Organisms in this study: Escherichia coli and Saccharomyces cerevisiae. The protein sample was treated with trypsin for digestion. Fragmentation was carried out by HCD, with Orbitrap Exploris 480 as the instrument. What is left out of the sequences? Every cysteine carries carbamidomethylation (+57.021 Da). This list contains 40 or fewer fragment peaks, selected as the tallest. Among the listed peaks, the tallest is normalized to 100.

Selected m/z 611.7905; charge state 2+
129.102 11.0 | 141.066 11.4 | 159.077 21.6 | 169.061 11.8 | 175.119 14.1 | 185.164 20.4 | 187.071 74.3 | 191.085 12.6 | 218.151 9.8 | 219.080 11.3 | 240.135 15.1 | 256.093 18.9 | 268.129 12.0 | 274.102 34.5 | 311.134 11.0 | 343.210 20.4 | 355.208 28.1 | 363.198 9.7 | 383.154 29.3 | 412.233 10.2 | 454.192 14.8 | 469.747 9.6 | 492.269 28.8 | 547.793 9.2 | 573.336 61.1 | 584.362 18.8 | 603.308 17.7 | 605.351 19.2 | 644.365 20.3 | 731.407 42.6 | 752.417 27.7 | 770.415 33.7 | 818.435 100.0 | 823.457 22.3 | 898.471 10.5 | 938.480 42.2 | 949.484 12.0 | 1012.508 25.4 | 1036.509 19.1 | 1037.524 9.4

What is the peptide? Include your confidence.
- GESMSSAPLSTR (0.99)

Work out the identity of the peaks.
818.435 y8
187.071 b2
573.336 y5
731.407 y7
274.102 b3
159.077 a2
644.365 y6
1036.509 y10
256.093 b3-H2O
175.119 y1
191.085 internal SM-CO
949.484 y9
169.061 b2-H2O
219.080 internal SM
363.198 y3

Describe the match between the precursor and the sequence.
With a calculated m/z of 611.7903, the error comes to +0.4 ppm.

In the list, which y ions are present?
y1, y3, y5, y6, y7, y8, y9 and y10.

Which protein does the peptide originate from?
Flagellar protein FlhE (flhE, P76297, Escherichia coli), residues 35 to 46.

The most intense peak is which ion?
You are looking at y8 at m/z 818.435, which corresponds to the last 8 residues (SSAPLSTR), charge 1+.